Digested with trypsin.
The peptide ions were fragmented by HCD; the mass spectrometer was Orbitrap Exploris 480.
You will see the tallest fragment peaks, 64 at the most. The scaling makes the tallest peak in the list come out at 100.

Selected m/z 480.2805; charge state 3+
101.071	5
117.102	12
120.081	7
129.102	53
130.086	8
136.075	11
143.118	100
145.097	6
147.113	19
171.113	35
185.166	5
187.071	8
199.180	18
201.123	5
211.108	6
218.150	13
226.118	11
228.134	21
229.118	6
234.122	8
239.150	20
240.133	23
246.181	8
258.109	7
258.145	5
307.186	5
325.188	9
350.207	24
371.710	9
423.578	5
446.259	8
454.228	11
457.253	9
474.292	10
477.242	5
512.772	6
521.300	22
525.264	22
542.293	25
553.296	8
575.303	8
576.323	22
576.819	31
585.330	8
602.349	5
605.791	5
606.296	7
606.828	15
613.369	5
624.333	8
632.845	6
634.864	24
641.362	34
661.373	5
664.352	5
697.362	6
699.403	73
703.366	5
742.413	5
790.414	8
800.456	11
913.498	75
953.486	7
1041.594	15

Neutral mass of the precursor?
The calculation (m/z − 1.00728) × 3 returns 1437.820 Da.

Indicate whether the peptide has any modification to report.
None to report.

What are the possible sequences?
GLVQKPLQEGLEK
Match probability: 99%

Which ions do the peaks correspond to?
m/z 101.071: imm Q
m/z 129.102: y1-H2O
m/z 130.086: y1-NH3
m/z 143.118: a2
m/z 147.113: y1
m/z 171.113: b2
m/z 258.145: y2-H2O
m/z 423.578: y11+++
m/z 446.259: y4
m/z 457.253: y8++
m/z 521.300: y9++
m/z 525.264: int PLQEG
m/z 575.303: y5
m/z 576.323: y10-H2O++
m/z 576.819: y10-NH3++
m/z 585.330: y10++
m/z 634.864: y11++
m/z 703.366: y6
m/z 913.498: y8
m/z 1041.594: y9
Likely interfering peptide: KALDNVTPQVEVK/3 at m/z 480.94, with y2 246.181, y4 474.292, b5 542.293, y5 602.349, b6 641.362, y6 699.403, b7 742.413, y7 800.456